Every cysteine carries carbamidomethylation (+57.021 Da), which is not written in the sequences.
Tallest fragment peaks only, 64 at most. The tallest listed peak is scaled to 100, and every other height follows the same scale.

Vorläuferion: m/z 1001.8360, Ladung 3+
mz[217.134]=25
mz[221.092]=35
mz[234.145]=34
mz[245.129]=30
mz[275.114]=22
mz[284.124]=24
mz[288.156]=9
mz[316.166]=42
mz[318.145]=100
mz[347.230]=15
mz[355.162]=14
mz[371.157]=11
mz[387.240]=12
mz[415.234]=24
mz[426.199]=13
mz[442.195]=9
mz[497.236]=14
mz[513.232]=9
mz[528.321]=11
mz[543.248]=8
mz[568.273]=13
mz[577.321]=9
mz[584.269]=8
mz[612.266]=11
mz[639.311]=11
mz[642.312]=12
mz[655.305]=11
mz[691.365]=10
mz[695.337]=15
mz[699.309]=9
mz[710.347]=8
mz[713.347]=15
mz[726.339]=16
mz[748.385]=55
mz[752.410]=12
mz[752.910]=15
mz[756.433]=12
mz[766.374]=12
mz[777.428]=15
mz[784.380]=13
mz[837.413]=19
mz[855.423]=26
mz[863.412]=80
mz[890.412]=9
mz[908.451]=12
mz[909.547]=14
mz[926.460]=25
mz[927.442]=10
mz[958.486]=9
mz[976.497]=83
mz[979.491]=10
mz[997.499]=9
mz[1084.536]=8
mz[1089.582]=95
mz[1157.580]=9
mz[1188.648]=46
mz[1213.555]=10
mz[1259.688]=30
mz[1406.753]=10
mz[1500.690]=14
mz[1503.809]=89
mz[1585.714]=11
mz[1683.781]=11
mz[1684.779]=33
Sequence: SLSPADAAAAAASNSSQPFAVLLDGNTEISK
Estimated probability: 99%
Formula: C128H207N35O48; Share of listed intensity explained: 71%; Bonds covered: 20 of 30; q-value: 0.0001
Peak assignments: 217.134 = int. PF-CO, 234.145 = y_2, 245.129 = int. PF, 284.124 = int. PAD, 288.156 = b_3, 316.166 = int. PFA, 347.230 = y_3, 355.162 = int. PADA, 371.157 = int. SPAD, 415.234 = int. PFAV, 426.199 = int. PADAA, 497.236 = int. PADAAA, 528.321 = int. PFAVL, 577.321 = y_5, 642.312 = b_7, 691.365 = y_6, 695.337 = b_8-H2O, 713.347 = b_8, 748.385 = y_7, 752.410 = y_14²⁺, 752.910 = y_14²⁺ 13C, 766.374 = b_9-H2O, 784.380 = b_9, 837.413 = b_10-H2O, 855.423 = b_10, 863.412 = y_8, 908.451 = b_11-H2O, 926.460 = b_11, 958.486 = y_9-H2O, 976.497 = y_9, 979.491 = b_12-H2O, 997.499 = b_12, 1084.536 = b_13, 1089.582 = y_10, 1188.648 = y_11, 1259.688 = y_12, 1406.753 = y_13, 1500.690 = b_17, 1503.809 = y_14

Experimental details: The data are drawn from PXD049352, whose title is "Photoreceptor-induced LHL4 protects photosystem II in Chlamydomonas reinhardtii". The biological material was derived from Chlamydomonas reinhardtii. Protease for the digest: trypsin. The mass spectrometer used for acquisition was Orbitrap Exploris 480.